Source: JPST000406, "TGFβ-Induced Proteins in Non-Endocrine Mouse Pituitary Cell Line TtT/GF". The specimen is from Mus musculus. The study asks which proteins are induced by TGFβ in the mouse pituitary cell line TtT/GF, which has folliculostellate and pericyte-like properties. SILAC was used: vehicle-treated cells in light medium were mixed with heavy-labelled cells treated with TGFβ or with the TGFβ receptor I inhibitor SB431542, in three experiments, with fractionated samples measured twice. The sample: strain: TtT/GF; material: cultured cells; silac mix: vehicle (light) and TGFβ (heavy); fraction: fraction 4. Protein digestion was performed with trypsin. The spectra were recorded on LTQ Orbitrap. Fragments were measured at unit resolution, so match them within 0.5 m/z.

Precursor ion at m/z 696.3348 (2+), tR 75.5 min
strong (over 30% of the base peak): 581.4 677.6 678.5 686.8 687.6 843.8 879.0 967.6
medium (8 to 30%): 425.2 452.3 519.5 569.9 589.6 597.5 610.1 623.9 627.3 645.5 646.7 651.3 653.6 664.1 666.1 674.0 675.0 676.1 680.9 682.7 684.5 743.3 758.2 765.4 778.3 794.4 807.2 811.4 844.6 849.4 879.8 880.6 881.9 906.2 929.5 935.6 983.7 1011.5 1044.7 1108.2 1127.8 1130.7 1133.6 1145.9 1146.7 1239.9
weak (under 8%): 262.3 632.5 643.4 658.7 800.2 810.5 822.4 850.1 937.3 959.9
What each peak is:
452.3  y3
581.4  y4
765.4  y6
880.6  y7
967.6  y8
1130.7  y9
262.3  b2
425.2  b3
627.3  b5
811.4  b7
794.4  b7-NH3
687.6  prec-H2O++
Ranked matches:
1) M[Oxidation]NYSDAIEWLK[Label:13C(6)] (0.99)
Mods: oxidation on M1 and a heavy SILAC label on K11; Molecular formula: C56[13C]6H92N14O20S; Theoretical neutral mass: 1390.6534 Da; Precursor mass error: +1.2 ppm; Bond coverage: 6 of 10; Taxon: Mus musculus; Observed mass: 1390.655 Da